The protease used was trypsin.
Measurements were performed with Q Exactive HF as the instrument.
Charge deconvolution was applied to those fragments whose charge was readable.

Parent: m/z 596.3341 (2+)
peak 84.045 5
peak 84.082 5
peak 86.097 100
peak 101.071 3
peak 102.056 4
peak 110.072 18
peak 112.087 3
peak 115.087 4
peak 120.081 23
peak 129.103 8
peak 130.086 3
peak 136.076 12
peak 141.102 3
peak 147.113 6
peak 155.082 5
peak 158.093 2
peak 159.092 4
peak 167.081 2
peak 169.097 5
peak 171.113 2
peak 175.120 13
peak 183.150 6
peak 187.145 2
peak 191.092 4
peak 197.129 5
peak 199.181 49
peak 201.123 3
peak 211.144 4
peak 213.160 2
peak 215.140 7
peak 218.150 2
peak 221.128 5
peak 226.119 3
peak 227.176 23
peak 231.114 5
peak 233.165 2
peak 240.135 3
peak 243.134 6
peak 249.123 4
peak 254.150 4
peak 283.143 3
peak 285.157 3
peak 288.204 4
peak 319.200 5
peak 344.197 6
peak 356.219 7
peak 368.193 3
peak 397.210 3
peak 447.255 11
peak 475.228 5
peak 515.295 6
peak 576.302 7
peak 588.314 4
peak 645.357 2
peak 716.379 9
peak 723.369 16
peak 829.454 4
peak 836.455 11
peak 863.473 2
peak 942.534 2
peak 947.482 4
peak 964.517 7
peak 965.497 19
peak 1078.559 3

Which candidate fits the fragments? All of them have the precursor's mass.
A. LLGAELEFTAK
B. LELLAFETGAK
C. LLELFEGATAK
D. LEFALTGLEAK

C, LLELFEGATAK. Matched b and y ions stand at 6 for A, 7 for B, 10 for C and 4 for D.

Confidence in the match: near certain
Assignments:
imm(L/I) 86.097
a_2 199.181
imm(F) 120.081
b_2 227.176
y_9 965.497
y_7 723.369
y_8 836.455
y_5 447.255
y_1-H2O 129.103
y_6 576.302
int LE-CO 215.140
b_3 356.219
int LE 243.134
y_1 147.113
imm(K-NH3) 84.082
y_3 319.200
imm(E-H2O) 84.045
imm(E) 102.056
y_9-H2O 947.482
y_2-NH3 201.123
y_1-NH3 130.086
y_2 218.150